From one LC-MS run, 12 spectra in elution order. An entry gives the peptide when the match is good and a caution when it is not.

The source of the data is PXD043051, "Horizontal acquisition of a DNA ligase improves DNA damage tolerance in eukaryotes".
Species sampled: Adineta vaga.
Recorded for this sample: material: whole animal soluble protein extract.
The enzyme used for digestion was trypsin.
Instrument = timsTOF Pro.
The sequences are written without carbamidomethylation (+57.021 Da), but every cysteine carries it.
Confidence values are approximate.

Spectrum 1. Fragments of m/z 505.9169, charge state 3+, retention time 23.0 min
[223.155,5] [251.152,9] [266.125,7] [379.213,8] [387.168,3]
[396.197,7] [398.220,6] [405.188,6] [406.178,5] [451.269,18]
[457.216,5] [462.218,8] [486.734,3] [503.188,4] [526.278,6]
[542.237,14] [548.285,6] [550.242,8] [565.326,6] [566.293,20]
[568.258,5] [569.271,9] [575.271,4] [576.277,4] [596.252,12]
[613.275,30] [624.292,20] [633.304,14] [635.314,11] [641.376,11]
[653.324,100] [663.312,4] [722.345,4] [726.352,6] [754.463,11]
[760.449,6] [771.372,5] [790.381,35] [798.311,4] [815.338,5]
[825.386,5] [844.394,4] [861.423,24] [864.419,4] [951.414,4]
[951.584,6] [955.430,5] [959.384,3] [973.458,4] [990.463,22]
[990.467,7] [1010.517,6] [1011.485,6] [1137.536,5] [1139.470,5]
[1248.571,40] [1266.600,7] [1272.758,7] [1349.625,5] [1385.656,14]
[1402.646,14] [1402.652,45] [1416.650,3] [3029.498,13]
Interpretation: LHQFEAHSDYIR, 50%; alternatively IHQFEAHSDYIR, 50%
These differ only by I and L, which have the same mass.
Interpreted peaks (best match): 223.155 is a2+, 251.152 is b2+, 266.125 is internal HQ, 379.213 is b3+, 451.269 is y3+, 486.734 is y8-H2O++, 503.188 is internal HSDY, 526.278 is b4+, 542.237 is internal HQFE, 548.285 is y4-H2O+, 566.293 is y4+, 569.271 is y9++, 624.292 is y10-H2O++, 633.304 is y10++, 635.314 is y5-H2O+, 653.324 is y5+, 726.352 is b6+, 790.381 is y6+, 844.394 is y7-NH3+, 861.423 is y7+, 990.463 is y8+, 1137.536 is y9+, 1248.571 is y10-NH3+, 1402.652 is y11+
Probable co-eluting peptide: IGAHGKPVIFLHPK, 3+, precursor 505.31. Ions: 641.376 is y5+, 754.463 is y6+, 760.449 is b8+, 1272.758 is y11+

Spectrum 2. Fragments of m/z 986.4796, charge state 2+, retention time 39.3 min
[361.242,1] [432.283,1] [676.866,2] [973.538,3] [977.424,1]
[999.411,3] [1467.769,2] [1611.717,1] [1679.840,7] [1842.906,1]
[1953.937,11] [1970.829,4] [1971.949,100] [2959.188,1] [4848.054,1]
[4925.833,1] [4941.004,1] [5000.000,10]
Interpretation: EYPDDNHKPEMAIALTK, 90%
Interpreted peaks: 361.242 is y3+, 432.283 is y4+, 676.866 is y12++, 973.538 is y9+, 999.411 is b8+, 1467.769 is y13+, 1611.717 is b14+, 1679.840 is y15+, 1842.906 is y16+, 1971.949 is precursor+

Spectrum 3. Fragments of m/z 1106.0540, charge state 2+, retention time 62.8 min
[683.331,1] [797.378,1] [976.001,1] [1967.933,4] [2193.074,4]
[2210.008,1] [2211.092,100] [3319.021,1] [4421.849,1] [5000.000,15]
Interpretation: FNGGGHLNHSIFWQVLCPK, 60%
Interpreted peaks: 683.331 is b7+, 797.378 is b8+, 1967.933 is b17+, 2211.092 is precursor+

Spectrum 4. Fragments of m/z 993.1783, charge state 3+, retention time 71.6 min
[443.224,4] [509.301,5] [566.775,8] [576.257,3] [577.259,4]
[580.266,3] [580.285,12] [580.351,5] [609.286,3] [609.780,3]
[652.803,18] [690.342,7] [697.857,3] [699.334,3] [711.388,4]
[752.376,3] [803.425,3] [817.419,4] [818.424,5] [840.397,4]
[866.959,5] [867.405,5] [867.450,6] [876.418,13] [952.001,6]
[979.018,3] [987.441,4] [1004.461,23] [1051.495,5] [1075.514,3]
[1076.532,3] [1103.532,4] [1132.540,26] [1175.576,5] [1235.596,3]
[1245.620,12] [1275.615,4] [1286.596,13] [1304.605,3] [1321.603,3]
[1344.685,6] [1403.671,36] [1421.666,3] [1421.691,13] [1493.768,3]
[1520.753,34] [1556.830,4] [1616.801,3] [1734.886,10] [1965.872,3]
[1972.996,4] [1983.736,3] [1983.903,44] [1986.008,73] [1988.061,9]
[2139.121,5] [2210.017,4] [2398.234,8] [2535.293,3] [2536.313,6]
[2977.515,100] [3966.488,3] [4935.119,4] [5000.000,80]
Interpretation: NSAAVHPFPNPSMVAIVLGAQWGDEGKGK, 85%
Interpreted peaks: 443.224 is b5+, 566.775 is b11++, 580.285 is b6+, 690.342 is y7+, 817.419 is b16++, 866.959 is b17++, 876.418 is y8+, 952.001 is b19++, 979.018 is b20-NH3++, 987.441 is y9-NH3+, 1004.461 is y9+, 1075.514 is y10+, 1132.540 is b11+, 1245.620 is y12+, 1286.596 is b25-NH3++, 1344.685 is y13+, 1520.753 is b15+, 1616.801 is b16-NH3+, 2398.234 is y23+, 2535.293 is y24+, 2536.313 is y24+ isotope, 2977.515 is precursor+

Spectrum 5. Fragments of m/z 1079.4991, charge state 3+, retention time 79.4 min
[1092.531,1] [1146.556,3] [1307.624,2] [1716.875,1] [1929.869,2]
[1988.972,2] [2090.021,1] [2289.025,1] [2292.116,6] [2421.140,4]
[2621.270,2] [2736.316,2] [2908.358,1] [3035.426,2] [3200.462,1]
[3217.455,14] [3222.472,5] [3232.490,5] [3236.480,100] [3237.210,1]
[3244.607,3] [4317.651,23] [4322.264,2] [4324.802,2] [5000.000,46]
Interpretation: EAENGDSLEGFVLCHSIAGGTGSGMGSNILEK, 90%
Interpreted peaks: 1092.531 is y11+, 1146.556 is y23++, 1307.624 is y14+, 1929.869 is b18+, 1988.972 is y20+, 2289.025 is b23+, 2292.116 is y23+, 2421.140 is y24+, 2621.270 is y26+, 2736.316 is y27+, 3236.480 is precursor+

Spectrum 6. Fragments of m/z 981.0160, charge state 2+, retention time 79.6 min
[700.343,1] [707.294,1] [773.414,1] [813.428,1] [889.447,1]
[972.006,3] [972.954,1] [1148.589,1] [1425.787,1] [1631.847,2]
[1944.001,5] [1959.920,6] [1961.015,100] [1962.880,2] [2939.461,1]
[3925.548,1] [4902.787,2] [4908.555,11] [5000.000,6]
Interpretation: KNSPCILFIDEIDAIGR, 90%
Interpreted peaks: 700.343 is b6+, 773.414 is y7+, 813.428 is b7+, 972.006 is precursor-H2O++, 1148.589 is y10+, 1631.847 is y14+, 1961.015 is precursor+

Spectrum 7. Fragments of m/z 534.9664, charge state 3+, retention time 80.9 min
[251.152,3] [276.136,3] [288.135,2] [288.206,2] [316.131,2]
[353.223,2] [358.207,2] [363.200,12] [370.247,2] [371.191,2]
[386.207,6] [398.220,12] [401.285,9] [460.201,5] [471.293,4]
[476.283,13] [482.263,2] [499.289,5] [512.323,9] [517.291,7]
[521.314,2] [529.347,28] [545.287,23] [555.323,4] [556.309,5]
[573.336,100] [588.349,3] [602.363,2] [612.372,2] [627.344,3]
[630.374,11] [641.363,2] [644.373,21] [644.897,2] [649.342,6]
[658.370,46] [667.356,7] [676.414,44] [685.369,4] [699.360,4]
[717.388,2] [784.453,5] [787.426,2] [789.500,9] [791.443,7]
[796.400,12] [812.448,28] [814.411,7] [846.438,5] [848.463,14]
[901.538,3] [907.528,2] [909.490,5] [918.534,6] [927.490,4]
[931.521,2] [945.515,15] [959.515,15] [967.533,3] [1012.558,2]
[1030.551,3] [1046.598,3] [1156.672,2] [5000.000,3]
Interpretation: LHFFIPGFAPLTSR, 99%
Interpreted peaks: 251.152 is b2+, 276.136 is internal GFA, 363.200 is y3+, 398.220 is b3+, 476.283 is y4+, 517.291 is a4+, 545.287 is b4+, 555.323 is y5-H2O+, 556.309 is y5-NH3+, 573.336 is y5+, 627.344 is y6-NH3+, 630.374 is a5+, 644.373 is y6+, 658.370 is b5+, 784.453 is a7+, 791.443 is y7+, 812.448 is b7+, 848.463 is y8+, 931.521 is a8+, 945.515 is y9+, 959.515 is b8+, 1030.551 is b9+

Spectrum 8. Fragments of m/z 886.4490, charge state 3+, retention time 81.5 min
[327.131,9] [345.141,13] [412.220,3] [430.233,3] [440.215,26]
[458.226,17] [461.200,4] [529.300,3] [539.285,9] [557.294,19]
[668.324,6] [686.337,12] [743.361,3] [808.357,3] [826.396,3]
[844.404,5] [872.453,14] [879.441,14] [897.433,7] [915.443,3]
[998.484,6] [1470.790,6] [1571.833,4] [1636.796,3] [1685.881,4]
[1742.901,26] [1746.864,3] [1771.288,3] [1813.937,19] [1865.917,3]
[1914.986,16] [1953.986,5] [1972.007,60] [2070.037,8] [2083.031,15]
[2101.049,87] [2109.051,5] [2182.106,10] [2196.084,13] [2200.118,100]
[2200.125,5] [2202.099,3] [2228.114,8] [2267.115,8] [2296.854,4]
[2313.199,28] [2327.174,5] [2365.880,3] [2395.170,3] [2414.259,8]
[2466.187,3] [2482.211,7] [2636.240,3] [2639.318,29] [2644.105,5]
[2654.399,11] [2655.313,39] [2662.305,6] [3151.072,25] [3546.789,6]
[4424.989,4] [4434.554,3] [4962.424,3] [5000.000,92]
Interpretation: DGATIVEGTAGNTGIGLAHICNALGFK, 90%
Interpreted peaks: 327.131 is b4-H2O+, 345.141 is b4+, 430.233 is a5+, 440.215 is b5-H2O+, 458.226 is b5+, 529.300 is a6+, 539.285 is b6-H2O+, 557.294 is b6+, 668.324 is b7-H2O+, 686.337 is b7+, 743.361 is b8+, 826.396 is b9-H2O+, 844.404 is b9+, 897.433 is b10-H2O+, 915.443 is b10+, 1470.790 is y14+, 1571.833 is y15+, 1685.881 is y16+, 1742.901 is y17+, 1813.937 is y18+, 1914.986 is y19+, 1953.986 is y20-H2O+, 1972.007 is y20+, 2083.031 is y21-H2O+, 2101.049 is y21+, 2182.106 is y22-H2O+, 2200.118 is y22+, 2313.199 is y23+, 2414.259 is y24+

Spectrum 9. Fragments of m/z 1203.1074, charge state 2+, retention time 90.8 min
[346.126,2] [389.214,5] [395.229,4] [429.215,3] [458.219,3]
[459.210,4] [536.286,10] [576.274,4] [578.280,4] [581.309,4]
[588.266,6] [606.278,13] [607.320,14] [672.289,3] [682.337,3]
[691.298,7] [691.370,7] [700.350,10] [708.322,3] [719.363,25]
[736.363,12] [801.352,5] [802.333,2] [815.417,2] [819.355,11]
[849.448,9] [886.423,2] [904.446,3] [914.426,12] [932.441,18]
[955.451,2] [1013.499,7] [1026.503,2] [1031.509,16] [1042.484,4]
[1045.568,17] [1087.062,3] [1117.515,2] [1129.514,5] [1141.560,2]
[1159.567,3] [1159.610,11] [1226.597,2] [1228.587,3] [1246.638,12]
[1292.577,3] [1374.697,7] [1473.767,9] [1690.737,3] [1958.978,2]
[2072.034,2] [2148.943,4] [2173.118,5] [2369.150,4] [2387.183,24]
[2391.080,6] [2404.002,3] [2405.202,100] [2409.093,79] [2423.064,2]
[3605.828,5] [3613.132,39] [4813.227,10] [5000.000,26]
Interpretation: TMTLEDQIVQSNPVLEAFGNAK, 99%
Interpreted peaks: 389.214 is y4+, 429.215 is b4-H2O+, 459.210 is internal TLED, 536.286 is y5+, 576.274 is b5+, 607.320 is y6+, 691.298 is b6+, 736.363 is y7+, 801.352 is b7-H2O+, 802.333 is b7-NH3+, 819.355 is b7+, 849.448 is y8+, 904.446 is a8+, 914.426 is b8-H2O+, 932.441 is b8+, 1013.499 is b9-H2O+, 1031.509 is b9+, 1045.568 is y10+, 1087.062 is y20++, 1141.560 is b10-H2O+, 1159.567 is b10+, 1159.610 is y11+, 1228.587 is b11-H2O+, 1246.638 is y12+, 1374.697 is y13+, 1473.767 is y14+, 1958.978 is y18+, 2173.118 is y20+, 2405.202 is precursor+

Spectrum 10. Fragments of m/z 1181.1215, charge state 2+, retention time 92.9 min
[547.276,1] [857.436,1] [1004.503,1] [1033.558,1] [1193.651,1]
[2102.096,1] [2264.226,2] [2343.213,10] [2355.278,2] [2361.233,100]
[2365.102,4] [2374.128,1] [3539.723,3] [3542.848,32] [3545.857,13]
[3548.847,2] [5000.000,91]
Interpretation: EKNSLGLDFPNLPYLIDGDLK, 60%
Interpreted peaks: 547.276 is y5+, 857.436 is b8+, 1004.503 is b9+, 1033.558 is y9+, 2361.233 is precursor+

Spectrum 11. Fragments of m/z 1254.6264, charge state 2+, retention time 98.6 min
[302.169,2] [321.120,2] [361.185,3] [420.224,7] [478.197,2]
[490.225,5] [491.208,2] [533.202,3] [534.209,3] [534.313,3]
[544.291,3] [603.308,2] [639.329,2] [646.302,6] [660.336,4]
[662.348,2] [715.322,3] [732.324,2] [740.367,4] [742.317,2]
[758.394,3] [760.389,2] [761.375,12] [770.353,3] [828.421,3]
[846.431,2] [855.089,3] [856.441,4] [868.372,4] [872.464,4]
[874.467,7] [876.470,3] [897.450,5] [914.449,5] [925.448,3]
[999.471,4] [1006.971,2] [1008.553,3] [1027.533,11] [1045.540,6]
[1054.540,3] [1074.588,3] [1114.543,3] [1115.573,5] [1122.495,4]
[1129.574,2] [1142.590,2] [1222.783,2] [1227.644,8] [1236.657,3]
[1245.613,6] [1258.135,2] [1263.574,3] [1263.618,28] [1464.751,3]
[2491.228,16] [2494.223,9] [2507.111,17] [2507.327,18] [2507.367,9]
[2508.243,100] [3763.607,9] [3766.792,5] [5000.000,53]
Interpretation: QASDMILLDDNFASIITGIEEGR, 90%
Interpreted peaks: 361.185 is y3+, 490.225 is y4+, 533.202 is b5+, 603.308 is y5+, 660.336 is y6+, 761.375 is y7+, 856.441 is y8-H2O+, 872.464 is b8+, 874.467 is y8+, 1045.540 is y19-NH3++, 1074.588 is y10+, 1245.613 is precursor-H2O++, 2508.243 is precursor+

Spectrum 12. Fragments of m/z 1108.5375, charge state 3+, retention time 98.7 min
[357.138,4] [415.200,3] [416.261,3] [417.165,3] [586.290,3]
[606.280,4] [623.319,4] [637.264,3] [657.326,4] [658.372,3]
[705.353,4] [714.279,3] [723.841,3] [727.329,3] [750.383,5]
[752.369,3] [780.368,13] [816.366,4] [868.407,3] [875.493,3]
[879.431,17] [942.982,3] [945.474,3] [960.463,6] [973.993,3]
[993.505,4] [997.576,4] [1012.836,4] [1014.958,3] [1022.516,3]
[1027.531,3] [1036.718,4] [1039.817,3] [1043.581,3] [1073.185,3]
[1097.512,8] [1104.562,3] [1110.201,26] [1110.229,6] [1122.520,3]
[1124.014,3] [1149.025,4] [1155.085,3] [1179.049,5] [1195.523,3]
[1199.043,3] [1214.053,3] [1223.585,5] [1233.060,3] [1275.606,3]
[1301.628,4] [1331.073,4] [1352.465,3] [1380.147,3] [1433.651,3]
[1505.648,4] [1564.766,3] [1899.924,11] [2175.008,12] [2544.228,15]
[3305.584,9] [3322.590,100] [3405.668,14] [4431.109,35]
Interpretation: EKMDVIDLEEDTIDAEVLDSLAVTQDNFR, 60%
Interpreted peaks: 780.368 is y6+, 879.431 is y7+, 1122.520 is b20-NH3++, 1179.049 is b21-NH3++, 2544.228 is b23+